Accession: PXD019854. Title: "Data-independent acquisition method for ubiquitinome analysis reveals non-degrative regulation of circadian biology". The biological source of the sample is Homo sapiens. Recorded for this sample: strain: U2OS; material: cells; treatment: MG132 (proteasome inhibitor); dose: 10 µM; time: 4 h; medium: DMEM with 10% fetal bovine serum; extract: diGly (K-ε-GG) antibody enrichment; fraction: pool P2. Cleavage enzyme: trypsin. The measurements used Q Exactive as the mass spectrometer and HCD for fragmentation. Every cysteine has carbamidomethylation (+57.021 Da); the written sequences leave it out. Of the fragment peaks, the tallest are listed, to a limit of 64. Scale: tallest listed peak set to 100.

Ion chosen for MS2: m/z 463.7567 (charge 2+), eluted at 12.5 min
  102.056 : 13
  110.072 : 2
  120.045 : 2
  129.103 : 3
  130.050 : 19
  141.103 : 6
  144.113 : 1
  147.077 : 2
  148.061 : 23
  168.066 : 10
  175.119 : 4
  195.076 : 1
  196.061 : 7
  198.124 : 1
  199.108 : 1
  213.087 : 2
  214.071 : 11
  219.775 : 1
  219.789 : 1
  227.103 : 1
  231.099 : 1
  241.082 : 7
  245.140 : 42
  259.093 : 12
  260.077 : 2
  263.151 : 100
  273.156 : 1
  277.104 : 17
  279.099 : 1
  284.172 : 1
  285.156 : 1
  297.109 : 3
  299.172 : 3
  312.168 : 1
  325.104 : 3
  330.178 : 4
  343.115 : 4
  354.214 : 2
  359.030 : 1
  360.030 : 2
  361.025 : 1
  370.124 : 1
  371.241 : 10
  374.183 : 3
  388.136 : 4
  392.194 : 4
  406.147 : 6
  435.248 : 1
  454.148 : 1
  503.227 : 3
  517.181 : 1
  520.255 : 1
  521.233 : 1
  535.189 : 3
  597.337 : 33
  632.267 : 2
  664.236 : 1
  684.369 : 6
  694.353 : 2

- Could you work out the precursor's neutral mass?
  Result 925.499 Da; calc: (m/z − 1.00728) × 2.

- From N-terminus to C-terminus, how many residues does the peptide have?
  Length: 7 residues.

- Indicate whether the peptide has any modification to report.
  Yes. Modification entry: a diglycine remnant of ubiquitin on K1.

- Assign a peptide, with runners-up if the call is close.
  K(+114.04)SPEPVR
Estimated confidence: 90%

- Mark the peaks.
  597.34 y5+
102.06 Imm-E
371.24 y3+
684.37 y6+
175.12 y1+
330.18 b2+
299.17 y5++
354.21 y3-NH3+
312.17 b2-H2O+

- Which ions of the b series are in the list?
  b2.